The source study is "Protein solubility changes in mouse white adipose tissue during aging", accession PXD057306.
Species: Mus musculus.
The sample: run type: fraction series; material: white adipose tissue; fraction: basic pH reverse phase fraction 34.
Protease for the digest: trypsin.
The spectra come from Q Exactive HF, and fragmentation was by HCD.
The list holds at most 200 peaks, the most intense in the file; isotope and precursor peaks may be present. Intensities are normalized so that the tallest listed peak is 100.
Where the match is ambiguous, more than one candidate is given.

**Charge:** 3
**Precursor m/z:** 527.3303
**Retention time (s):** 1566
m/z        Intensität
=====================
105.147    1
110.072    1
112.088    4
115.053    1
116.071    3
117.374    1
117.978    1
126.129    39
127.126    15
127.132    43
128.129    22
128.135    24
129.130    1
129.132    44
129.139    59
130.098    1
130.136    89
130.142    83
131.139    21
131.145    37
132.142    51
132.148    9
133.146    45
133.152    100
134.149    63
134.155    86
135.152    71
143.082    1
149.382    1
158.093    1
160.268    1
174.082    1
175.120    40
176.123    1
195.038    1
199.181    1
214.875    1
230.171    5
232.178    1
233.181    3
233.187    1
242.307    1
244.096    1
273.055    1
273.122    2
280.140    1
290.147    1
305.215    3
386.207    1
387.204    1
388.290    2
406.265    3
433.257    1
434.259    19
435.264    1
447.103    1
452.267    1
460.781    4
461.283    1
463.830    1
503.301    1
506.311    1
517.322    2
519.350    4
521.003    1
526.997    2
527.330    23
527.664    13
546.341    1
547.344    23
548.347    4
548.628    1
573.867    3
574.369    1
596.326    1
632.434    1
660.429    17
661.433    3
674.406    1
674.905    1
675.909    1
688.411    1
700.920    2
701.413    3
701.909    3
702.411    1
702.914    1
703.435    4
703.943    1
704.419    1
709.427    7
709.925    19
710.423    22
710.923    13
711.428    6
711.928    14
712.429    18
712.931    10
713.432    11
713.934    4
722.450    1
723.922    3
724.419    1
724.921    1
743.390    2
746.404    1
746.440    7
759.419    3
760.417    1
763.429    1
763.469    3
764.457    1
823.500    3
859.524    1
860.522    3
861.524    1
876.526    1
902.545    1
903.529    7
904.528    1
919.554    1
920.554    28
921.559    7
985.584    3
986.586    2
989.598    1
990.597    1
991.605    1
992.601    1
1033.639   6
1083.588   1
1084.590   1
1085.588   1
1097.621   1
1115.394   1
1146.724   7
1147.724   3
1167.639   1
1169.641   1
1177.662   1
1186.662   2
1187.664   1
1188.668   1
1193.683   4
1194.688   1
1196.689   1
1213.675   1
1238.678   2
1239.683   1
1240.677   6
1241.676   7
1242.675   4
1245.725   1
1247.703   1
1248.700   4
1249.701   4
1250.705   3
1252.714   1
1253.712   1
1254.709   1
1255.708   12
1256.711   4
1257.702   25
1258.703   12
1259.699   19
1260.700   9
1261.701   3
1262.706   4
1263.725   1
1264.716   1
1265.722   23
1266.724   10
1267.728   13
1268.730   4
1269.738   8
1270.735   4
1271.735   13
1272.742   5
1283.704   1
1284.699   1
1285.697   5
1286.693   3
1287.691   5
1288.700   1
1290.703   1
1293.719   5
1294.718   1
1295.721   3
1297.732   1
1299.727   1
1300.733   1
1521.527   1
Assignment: [TMTpro]-ELLPTK[TMTpro]DR
Posterior probability: 99%
Molecular formula: C58[13C]14H124N14[15N]4O20
Calculated mass: 1578.9590 Da
Mass error: +6.3 ppm
Matched intensity: 71%
Observed mass: 1578.969 Da
Order not shown by the fragments: none
Ion assignments: 112.088 imm(R-NH3), 126.129 reporter, 127.126 reporter, 127.132 reporter, 128.129 reporter, 128.135 reporter, 129.130 reporter, 129.132 reporter, 129.139 reporter, 130.136 reporter, 130.142 reporter, 131.139 reporter, 131.145 reporter, 132.142 reporter, 132.148 reporter, 133.146 reporter, 133.152 reporter, 134.149 reporter, 134.155 reporter, 135.152 reporter, 158.093 y_1-NH3, 175.120 y_1, 176.123 y_1 isotope, 273.122 y_2-NH3, 290.147 y_2, 305.215 cleaved tag, 406.265 a_1, 434.259 b_1, 435.264 b_1 isotope, 452.267 y_5-NH3++, 460.781 y_5++, 461.283 y_5++ isotope, 517.322 y_6++, 519.350 a_2, 527.330 precursor+++, 527.664 precursor+++ isotope, 547.344 b_2, 548.347 b_2 isotope, 573.867 y_7++, 574.369 y_7++ isotope, 632.434 a_3, 660.429 b_3, 661.433 b_3 isotope, 703.435 b_7++, 703.943 b_7++ isotope, 722.450 y_3, 746.440 internal PTK[TMTpro]D, 823.500 y_4, 902.545 y_5-H2O, 903.529 y_5-NH3, 904.528 y_5-NH3 isotope, 920.554 y_5, 921.559 y_5 isotope, 1033.639 y_6, 1146.724 y_7, 1147.724 y_7 isotope